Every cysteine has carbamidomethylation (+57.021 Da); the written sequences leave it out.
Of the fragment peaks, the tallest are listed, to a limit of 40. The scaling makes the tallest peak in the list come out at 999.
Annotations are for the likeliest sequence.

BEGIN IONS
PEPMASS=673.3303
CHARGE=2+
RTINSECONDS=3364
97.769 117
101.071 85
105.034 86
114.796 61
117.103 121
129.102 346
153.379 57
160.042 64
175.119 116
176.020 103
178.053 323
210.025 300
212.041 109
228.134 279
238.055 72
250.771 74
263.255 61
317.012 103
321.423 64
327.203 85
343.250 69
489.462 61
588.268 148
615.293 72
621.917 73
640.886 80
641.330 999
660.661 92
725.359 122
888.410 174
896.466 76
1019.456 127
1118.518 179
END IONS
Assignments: 101.071 -> immonium Q, 175.119 -> y1, 228.134 -> b2, 327.203 -> b3, 615.293 -> y10-NH3(2+), 725.359 -> y6, 888.410 -> y7, 1019.456 -> y8, 1118.518 -> y9
Sequence: VQVMYDKYSGR
Assignment confidence: 99%
PTMs: none; Intensity explained: 25%; Precursor neutral mass: 1344.646 Da; Stretches of unproven order: V1-Q2, D6-G10

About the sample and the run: organism=Arabidopsis thaliana. Immunoprecipitation and mass spectrometry of Pol IV complexes from Arabidopsis flowers. NRPD1-3xFLAG variants (wild type, CYC to AAA, YPMF to AAAA) were expressed in nrpd1-3 mutants to test association with CLSY proteins. Non-transgenic wild type controls were used for CLSY IPs. Sample details: material: flowers, immunoprecipitated. Proteolysis was carried out with trypsin. For these measurements the instrument was Q Exactive.